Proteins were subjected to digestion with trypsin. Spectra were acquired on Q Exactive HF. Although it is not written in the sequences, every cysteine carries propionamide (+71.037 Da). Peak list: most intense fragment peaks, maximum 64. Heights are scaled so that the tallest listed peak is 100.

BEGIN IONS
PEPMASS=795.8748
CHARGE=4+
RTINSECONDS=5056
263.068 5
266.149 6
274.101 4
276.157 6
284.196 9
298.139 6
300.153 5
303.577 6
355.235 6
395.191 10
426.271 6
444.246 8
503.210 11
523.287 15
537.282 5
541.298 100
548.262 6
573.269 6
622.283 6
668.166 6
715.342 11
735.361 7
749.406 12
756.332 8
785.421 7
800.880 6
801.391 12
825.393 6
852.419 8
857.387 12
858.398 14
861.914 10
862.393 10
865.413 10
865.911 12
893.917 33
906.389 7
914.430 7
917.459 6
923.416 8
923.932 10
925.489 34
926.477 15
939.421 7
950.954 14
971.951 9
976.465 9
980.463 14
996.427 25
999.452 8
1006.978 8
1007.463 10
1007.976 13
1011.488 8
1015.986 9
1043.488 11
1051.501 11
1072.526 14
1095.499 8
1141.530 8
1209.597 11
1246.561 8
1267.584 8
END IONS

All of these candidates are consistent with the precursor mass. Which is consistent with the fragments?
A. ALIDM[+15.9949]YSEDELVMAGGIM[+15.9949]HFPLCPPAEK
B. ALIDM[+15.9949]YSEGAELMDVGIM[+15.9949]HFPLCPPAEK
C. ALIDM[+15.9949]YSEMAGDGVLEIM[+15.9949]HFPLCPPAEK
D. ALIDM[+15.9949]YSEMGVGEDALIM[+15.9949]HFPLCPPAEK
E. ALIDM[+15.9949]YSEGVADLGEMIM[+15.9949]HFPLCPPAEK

Pick E, ALIDM[+15.9949]YSEGVADLGEMIM[+15.9949]HFPLCPPAEK. b and y ions matched in the spectrum: 10 for A, 11 for B, 10 for C, 10 for D and 17 for E.

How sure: probable
Lower-ranked matches: ALIDM[+15.9949]YSEGVADLGEM[+15.9949]IMHFPLCPPAEK | outside chance
Peak labels for the first candidate: 276.157 = y2 | 444.246 = y4 | 541.298 = y5 | 715.342 = y6 | 925.489 = y8 | 1209.597 = y10 | 735.361 = y12^2+ | 800.880 = y13^2+ | 865.413 = y14^2+ | 893.917 = y15^2+ | 1007.976 = y17^2+ | 1043.488 = y18^2+ | 923.416 = y24^3+ | 999.452 = y26^3+ | 939.421 = b8 | 996.427 = b9 | 1095.499 = b10 | 523.287 = y5-H2O | 861.914 = y15-CH4SO^2+ | 1011.488 = y18-CH4SO^2+ | 263.068 = DM[+15.9949] internal | 266.149 = PPA internal | 274.101 = SEG internal | 298.139 = PAE internal | 300.153 = ADL internal | 395.191 = PPAE internal | 865.911 = y14^2+ isotope